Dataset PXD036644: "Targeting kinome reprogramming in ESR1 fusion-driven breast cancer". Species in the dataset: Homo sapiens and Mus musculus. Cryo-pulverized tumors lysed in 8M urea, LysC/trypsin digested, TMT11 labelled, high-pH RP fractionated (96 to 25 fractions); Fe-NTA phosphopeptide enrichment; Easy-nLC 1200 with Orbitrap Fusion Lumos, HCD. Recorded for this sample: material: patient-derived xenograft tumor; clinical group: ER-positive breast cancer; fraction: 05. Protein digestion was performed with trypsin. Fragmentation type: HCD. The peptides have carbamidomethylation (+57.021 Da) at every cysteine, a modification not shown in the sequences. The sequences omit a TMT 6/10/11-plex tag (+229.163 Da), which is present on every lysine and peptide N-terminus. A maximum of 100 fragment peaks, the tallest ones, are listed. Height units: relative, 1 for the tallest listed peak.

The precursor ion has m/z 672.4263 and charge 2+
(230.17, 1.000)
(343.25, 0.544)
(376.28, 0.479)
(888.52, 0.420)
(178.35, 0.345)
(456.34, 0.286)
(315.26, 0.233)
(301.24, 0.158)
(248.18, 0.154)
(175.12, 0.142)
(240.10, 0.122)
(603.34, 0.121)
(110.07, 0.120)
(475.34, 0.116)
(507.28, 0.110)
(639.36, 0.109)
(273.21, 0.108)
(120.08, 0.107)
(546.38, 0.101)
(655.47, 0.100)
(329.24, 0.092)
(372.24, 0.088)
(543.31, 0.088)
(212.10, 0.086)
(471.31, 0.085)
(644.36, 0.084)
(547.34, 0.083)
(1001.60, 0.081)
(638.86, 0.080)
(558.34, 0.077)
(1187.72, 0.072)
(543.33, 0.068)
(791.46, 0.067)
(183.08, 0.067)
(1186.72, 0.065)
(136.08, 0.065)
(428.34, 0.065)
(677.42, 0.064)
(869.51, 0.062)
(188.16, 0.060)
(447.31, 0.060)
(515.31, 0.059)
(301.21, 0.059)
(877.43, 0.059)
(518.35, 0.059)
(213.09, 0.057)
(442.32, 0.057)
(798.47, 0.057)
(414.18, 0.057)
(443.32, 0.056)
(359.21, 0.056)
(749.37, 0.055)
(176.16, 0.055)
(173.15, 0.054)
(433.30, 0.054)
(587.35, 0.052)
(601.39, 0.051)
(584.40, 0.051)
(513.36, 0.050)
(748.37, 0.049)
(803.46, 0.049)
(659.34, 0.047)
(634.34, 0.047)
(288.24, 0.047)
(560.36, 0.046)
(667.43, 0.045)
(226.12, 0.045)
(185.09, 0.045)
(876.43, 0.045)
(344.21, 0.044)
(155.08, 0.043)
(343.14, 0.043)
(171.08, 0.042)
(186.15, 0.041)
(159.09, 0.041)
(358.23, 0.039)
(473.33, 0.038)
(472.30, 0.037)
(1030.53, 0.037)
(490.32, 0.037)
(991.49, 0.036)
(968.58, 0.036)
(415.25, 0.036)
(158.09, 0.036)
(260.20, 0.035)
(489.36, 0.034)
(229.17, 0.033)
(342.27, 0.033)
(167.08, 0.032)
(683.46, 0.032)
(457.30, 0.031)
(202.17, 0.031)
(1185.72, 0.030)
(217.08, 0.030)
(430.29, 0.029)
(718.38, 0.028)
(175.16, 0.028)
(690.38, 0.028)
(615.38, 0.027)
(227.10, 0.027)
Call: LLPNMAVK (secure, 99%)
Precursor error: -2.4 ppm
Matched intensity: 42%
Cleavages seen: 7 of 7
From protein: BRCA1-associated RING domain protein 1 (BARD1, Q99728)
Location: 416-423
Taxon: Homo sapiens
Precursor neutral mass: 1342.838 Da
Stretches of unproven order: none
Ions assigned: y1 at 376.28, y2 at 475.34, y3 at 546.38, y4 at 677.42, y5 at 791.46, y6 at 888.52, y7 at 1001.60, b1 at 343.25, b2 at 456.34, b4 at 667.43, b5 at 798.47, b6 at 869.51, b7 at 968.58, a1 at 315.26, a2 at 428.34, internal PNM at 343.14, internal PNMA at 414.18, tag ion at 230.17